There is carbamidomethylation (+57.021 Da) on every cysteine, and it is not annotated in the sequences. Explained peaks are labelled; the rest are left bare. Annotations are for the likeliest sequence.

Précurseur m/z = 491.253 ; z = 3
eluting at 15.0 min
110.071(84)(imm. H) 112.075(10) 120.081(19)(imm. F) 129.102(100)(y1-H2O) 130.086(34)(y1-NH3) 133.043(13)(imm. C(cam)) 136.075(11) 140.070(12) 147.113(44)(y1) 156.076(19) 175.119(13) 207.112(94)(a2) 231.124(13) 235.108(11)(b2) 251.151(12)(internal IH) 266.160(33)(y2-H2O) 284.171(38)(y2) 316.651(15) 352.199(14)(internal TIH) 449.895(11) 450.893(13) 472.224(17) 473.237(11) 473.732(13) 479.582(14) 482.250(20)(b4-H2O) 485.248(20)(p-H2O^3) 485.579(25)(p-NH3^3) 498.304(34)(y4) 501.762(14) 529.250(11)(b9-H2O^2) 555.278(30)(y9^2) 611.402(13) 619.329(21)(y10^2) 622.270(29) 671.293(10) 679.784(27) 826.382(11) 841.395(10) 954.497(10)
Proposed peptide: SFKHCSNLTIHK
Probability correct: 0.90
Molecular formula: C64H102N20O18S
Calculated mass: 1470.7402 Da
Matched intensity: 69%
Bond coverage: 5 of 11
Neutral mass: 1470.737 Da
Residues the ladder does not order: S1-F2, H4-L8, T9-I10

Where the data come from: Sample details: run type: standard. Fragmented by HCD. The peptides are synthetic standards.